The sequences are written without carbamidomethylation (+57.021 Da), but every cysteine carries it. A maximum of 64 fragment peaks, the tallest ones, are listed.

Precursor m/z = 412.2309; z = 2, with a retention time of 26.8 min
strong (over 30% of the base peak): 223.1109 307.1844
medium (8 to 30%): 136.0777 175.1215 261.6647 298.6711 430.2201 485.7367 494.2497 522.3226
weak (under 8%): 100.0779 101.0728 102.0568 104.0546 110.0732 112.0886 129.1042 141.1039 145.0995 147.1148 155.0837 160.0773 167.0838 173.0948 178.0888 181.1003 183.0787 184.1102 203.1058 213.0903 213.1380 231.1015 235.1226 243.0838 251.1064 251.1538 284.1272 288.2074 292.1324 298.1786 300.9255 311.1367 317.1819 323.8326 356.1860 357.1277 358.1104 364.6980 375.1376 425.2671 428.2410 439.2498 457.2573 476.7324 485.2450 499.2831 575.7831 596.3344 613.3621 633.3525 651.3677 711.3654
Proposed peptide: ATEPHLR, 98%
Mods: none
Elemental formula: C35H58N12O11
Calculated monoisotopic mass: 822.4348 Da
Error: +15.1 ppm
Neutral mass: 822.447 Da
Cleavage: one end was not made by the enzyme
Residues the ladder does not order: A1-T2
Fragment ions: imm(E) = 102.0568, imm(H) = 110.0732, imm(R-NH3) = 112.0886, a2+ = 145.0995, b2-H2O+ = 155.0837, b2+ = 173.0948, y1+ = 175.1215, y4++ = 261.6647, b3-H2O+ = 284.1272, y2+ = 288.2074, y5-H2O++ = 317.1819, y3+ = 425.2671, y4+ = 522.3226, y5-H2O+ = 633.3525, y5+ = 651.3677

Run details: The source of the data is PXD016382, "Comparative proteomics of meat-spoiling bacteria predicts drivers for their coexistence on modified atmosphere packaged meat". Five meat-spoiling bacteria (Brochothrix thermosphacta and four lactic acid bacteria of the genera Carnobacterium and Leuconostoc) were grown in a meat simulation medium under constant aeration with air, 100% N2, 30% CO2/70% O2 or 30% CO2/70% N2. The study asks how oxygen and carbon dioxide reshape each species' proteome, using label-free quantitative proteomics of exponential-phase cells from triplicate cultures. The sample: material: bacterial cells; medium: meat simulation medium; time: exponential growth phase. Digestion of the proteins employed trypsin. Data were collected with HCD fragmentation on Q Exactive HF-X.